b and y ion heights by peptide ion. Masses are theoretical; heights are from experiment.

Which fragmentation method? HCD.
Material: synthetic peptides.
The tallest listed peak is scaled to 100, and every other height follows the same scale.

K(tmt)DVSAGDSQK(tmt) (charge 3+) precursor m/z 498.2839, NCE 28
	(252.671,6) y2²⁺
	(286.684,3) b3²⁺
	(296.187,17) y3²⁺
	(330.200,19) b4²⁺
	(353.700,4) y4²⁺
	(376.276,100) y1
	(382.211,3) y5²⁺
	(394.229,5) b6²⁺
	(417.730,8) y6²⁺
	(451.743,5) b7²⁺
	(473.292,68) b2
	(504.334,50) y2
	(572.361,54) b3
	(591.366,62) y3
	(659.393,50) b4
	(706.393,25) y4
	(730.430,29) b5
	(763.415,57) y5
	(787.451,19) b6
	(834.452,13) y6
	(902.478,18) b7
	(921.484,4) y7

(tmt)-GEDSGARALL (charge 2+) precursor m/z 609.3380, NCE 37
	(132.102,7) y1
	(245.186,16) y2
	(287.192,9) b1
	(316.223,1) y3
	(416.234,17) b2
	(451.730,71) b7²⁺
	(466.246,5) y9²⁺
	(472.324,3) y4
	(487.249,21) b8²⁺
	(531.261,100) b3
	(543.791,30) b9²⁺
	(618.293,11) b4
	(675.315,27) b5
	(687.415,66) y7
	(746.352,14) b6
	(802.442,8) y8
	(931.484,3) y9

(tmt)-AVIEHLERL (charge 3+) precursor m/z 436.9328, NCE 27
	(132.102,2) y1
	(288.203,7) y2
	(301.207,9) b1
	(334.198,80) y5²⁺
	(390.234,74) b5²⁺
	(398.719,11) y6²⁺
	(400.276,63) b2
	(417.246,69) y3
	(446.776,9) b6²⁺
	(455.261,4) y7²⁺
	(511.298,4) b7²⁺
	(513.360,57) b3
	(530.330,98) y4
	(642.402,100) b4
	(667.389,43) y5
	(779.461,6) b5
	(796.431,13) y6

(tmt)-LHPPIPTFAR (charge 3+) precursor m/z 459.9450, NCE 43
	(175.119,25) y1
	(240.660,16) b2²⁺
	(246.156,4) y2
	(289.187,13) b3²⁺
	(296.166,5) y5²⁺
	(343.254,83) b1
	(393.224,7) y3
	(480.313,100) b2
	(494.272,10) y4
	(577.366,1) b3
	(591.325,39) y5
	(704.409,3) y6
	(801.462,9) y7

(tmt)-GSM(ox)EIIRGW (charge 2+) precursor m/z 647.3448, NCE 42
	(205.097,55) y1
	(262.119,59) y2
	(287.192,41) b1
	(374.224,59) b2
	(418.220,36) y3
	(521.259,23) b3
	(531.304,32) y4
	(644.388,100) y5
	(650.302,100) b4
	(763.386,41) b5
	(773.430,68) y6

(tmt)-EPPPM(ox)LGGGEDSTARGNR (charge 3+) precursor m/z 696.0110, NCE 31
	(175.119,11) y1
	(359.213,89) b1
	(381.204,100) y7²⁺
	(438.718,22) y8²⁺
	(456.266,11) b2
	(864.410,78) y17²⁺

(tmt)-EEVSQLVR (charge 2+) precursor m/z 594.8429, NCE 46
	(175.119,100) y1
	(258.169,1) y4²⁺
	(274.187,11) y2
	(359.213,30) b1
	(387.271,8) y3
	(488.255,86) b2
	(515.330,5) y4
	(587.324,58) b3
	(602.362,11) y5
	(674.356,51) b4
	(701.430,19) y6
	(802.414,48) b5
	(830.473,17) y7
	(915.498,7) b6